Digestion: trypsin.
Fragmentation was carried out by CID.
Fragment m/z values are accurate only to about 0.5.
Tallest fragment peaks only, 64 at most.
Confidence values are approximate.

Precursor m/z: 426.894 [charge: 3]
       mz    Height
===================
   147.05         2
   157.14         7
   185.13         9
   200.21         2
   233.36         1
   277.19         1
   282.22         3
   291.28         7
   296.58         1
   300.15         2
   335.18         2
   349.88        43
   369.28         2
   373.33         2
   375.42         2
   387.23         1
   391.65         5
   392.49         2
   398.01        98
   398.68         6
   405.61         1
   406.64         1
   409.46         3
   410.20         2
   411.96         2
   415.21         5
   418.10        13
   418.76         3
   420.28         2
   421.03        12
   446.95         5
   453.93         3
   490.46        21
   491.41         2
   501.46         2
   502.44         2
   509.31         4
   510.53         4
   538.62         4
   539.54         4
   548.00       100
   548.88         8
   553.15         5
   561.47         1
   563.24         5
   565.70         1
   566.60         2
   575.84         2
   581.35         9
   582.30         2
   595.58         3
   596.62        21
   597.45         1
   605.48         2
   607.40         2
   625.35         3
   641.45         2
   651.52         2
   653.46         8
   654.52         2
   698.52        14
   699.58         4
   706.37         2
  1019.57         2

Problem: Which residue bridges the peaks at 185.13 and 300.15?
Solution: The two peaks differ by 115.02; this matches aspartate (D), residue mass 115.03.

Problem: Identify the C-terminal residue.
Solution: Lysine (K)

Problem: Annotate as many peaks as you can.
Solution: y(1) 147.05, y(6) 698.52, y(6)^2 349.88, y(7)^2 418.10, y(8)^2 446.95, y(9)^2 490.46, y(10)^2 548.00, y(11)^2 596.62, y(11)^3 398.01, b(2) 185.13, b(3) 300.15, b(6) 581.35, b(6)^2 291.28, b(9)^2 453.93, b(10) 1019.57, b(10)^2 510.53, b(6)-H2O 563.24, b(10)-H2O^2 501.46, a(2) 157.14, precursor-H2O^3 421.03, b(6) 13C 582.30, y(6) 13C 699.58

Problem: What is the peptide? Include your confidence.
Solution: SPDSGHPVELIK
Match probability: 0.99